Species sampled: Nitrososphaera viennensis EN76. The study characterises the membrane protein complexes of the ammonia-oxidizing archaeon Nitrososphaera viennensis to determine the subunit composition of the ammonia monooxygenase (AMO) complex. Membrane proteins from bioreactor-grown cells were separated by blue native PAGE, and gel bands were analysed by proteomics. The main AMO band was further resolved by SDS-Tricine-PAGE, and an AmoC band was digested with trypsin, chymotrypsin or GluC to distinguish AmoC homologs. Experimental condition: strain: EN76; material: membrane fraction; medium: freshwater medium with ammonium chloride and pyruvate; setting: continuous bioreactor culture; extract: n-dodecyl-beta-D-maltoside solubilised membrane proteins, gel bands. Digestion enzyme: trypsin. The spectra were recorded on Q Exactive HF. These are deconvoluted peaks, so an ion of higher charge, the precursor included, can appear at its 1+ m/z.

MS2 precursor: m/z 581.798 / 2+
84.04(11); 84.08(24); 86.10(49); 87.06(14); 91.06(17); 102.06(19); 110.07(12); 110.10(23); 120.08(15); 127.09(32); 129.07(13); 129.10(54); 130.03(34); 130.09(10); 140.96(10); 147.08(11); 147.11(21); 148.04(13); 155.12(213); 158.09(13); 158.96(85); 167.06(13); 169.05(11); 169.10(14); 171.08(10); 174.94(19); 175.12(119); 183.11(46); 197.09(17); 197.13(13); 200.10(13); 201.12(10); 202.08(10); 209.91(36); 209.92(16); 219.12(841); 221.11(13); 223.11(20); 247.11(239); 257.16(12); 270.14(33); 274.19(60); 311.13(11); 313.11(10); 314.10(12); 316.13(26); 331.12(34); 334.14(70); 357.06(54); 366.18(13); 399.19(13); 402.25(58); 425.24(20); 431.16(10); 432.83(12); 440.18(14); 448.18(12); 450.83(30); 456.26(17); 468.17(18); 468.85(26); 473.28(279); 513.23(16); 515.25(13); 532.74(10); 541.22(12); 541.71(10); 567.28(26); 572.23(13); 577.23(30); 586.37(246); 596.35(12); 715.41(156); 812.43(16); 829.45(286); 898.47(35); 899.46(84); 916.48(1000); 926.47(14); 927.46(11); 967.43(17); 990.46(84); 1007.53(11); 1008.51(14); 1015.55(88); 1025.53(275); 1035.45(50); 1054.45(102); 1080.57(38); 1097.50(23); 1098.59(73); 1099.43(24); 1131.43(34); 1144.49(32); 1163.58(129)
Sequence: M[+15.9949]VSNEIAQVR
Reliability: very high
Modifications: oxidation on M1
Formula: C47H83N15O17S
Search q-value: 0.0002
Species: Nitrososphaera viennensis
Precursor neutral mass: 1161.581 Da
Order taken from the database: none
Peaks accounted for: 84.04: Imm-E-H2O | 86.10: Imm-L/I | 87.06: Imm-N | 102.06: Imm-E | 158.09: y_1-NH3 | 175.12: y_1 | 183.11: b_2-CH4SO | 200.10: internal-AQ | 202.08: internal-SN | 219.12: a_2 | 247.11: b_2 | 257.16: y_2-NH3 | 270.14: b_3-CH4SO | 274.19: y_2 | 313.11: internal-SNE-H2O | 316.13: b_3-H2O | 331.12: internal-SNE | 334.14: b_3 | 402.25: y_3 | 431.16: b_4-NH3 | 448.18: b_4 | 456.26: y_4-NH3 | 473.28: y_4 | 513.23: b_5-CH4SO | 577.23: b_5 | 586.37: y_5 | 715.41: y_6 | 812.43: y_7-NH3 | 829.45: y_7 | 898.47: y_8-H2O | 899.46: y_8-NH3 | 916.48: y_8 | 1015.55: y_9